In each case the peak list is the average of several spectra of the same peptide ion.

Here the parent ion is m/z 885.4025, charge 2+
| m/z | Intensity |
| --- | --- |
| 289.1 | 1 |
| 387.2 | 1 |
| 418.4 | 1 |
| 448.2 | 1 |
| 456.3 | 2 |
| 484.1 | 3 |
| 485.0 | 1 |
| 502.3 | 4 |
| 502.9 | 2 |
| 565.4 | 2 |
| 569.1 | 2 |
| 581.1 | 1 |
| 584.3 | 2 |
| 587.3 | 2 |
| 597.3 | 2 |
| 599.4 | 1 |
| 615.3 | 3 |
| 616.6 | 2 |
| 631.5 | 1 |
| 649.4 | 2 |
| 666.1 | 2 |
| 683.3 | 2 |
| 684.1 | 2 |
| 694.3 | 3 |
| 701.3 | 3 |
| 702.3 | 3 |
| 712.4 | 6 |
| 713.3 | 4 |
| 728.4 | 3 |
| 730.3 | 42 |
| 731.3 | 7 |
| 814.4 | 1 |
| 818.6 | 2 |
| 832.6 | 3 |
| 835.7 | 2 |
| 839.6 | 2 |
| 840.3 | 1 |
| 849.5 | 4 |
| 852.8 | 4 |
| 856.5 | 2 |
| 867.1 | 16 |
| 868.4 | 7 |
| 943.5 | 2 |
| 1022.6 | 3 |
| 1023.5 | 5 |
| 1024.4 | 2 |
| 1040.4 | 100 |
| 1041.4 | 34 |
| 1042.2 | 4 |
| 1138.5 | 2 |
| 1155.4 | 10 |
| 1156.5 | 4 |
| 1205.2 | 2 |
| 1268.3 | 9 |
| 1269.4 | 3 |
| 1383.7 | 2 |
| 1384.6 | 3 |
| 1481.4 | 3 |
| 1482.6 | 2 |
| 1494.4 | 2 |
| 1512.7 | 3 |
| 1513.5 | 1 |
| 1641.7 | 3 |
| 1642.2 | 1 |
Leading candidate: KEEDLDPSQYFENR
Chance of being right: 99%
Chemical formula: C76H112N20O29
Theoretical neutral mass: 1768.7904 Da
Protein: Lysine--tRNA ligase, cytoplasmic (krs1, Q9UUE6)
Annotation: 565.4 y4; 728.4 y5 +Y; 1040.4 y8 +PSQ; 1155.4 y9 +D; 1268.3 y10 +L; 1383.7 y11 +D; 1512.7 y12 +E; 1641.7 y13 +E; 502.3 b4; 615.3 b5 +L; 730.3 b6 +D; 1481.4 b12; 1022.6 y8-18; 1023.5 y8-17; 683.3 y11-18(2+); 484.1 b4-18; 712.4 b6-18; 731.3 b6 M+1; 1041.4 y8 M+1; 1156.5 y9 M+1; 1269.4 y10 M+1; 1482.6 b12 M+1; 1513.5 y12 M+1

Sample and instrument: In terms of species, the sample is from Schizosaccharomyces pombe. Which fragmentation method? CID. The fragment scans are low resolution (about ±0.5 m/z).